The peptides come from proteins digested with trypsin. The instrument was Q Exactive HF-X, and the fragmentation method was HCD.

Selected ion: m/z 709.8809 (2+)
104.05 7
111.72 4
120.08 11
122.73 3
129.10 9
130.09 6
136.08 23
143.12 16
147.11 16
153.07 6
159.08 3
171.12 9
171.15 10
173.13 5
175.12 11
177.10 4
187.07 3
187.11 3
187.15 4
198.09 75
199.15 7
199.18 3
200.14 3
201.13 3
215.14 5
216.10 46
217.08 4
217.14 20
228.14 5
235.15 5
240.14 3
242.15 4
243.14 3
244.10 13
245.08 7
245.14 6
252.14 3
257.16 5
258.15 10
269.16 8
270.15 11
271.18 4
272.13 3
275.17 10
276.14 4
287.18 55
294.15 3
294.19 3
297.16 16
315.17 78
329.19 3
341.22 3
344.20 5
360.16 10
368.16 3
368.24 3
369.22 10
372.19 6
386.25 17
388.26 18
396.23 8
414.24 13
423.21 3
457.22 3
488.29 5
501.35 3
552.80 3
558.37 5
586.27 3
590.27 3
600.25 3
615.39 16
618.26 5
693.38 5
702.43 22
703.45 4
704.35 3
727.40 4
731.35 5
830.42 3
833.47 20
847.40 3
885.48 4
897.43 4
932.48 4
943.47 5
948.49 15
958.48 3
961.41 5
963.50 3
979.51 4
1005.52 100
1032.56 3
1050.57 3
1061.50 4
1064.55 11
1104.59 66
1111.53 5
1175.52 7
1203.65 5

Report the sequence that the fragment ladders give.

The precursor is at m/z 709.8809, its charge is 2+, and its neutral mass is 1417.747 Da.

In the y series, reading runs from the C-terminus and begins at water plus a proton (19.018):
y1 147.11: +128.09 = K
y2 275.17: +128.06 = Q
y3 388.26: +113.09 = L/I
y4 501.35: +113.09 = L/I
y5 558.37: +57.02 = G
y6 615.39: +57.02 = G
y7 702.43: +87.04 = S
y8 833.47: +131.04 = M
y9 948.49: +115.02 = D
y10 1005.52: +57.03 = G
y11 1104.59: +99.07 = V
y12 1203.65: +99.06 = V
From: last y ion; to: whole peptide (MH+); difference: 215.10 = a gap that fits N + T, or Q + S (order open)

The b ladder begins at 1.007 (a proton) and is read from the N-terminus:
b(n) 216.10: +215.09 = a gap that fits N + T, or Q + S (order open)
b(n) 315.17: +99.07 = V
b(n) 414.24: +99.07 = V

Partial sequence: [gap 215.09]VVGDMSGGLLQK. L = Leu or Ile.

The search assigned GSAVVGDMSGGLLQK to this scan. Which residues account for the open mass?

215.09 = GSA (calculated 215.091)
Total: 1417.724 Da calculated, 1417.747 Da from the precursor.

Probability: 99%
Ion assignments: 1005.52 (y10) | 315.17 (b4) | 198.09 (b3-H2O) | 1104.59 (y11) | 287.18 (a4) | 216.10 (b3) | 702.43 (y7) | 833.47 (y8) | 388.26 (y3) | 386.25 (a5) | 147.11 (y1) | 143.12 (internal AV-CO) | 297.16 (b4-H2O) | 615.39 (y6) | 948.49 (y9) | 414.24 (b5) | 171.15 (internal VV-CO) | 275.17 (y2) | 258.15 (y2-NH3) | 129.10 (y1-H2O) | 171.12 (internal AV) | 396.23 (b5-H2O) | 199.15 (internal VV) | 104.05 (Imm-M) | 130.09 (y1-NH3) | 558.37 (y5) | 1203.65 (y12) | 257.16 (y2-H2O) | 228.14 (internal GGL) | 242.15 (internal LQ) | 552.80 (y11++) | 501.35 (y4) | 272.13 (internal VGD) | 341.22 (internal GGLL) | 159.08 (internal SA)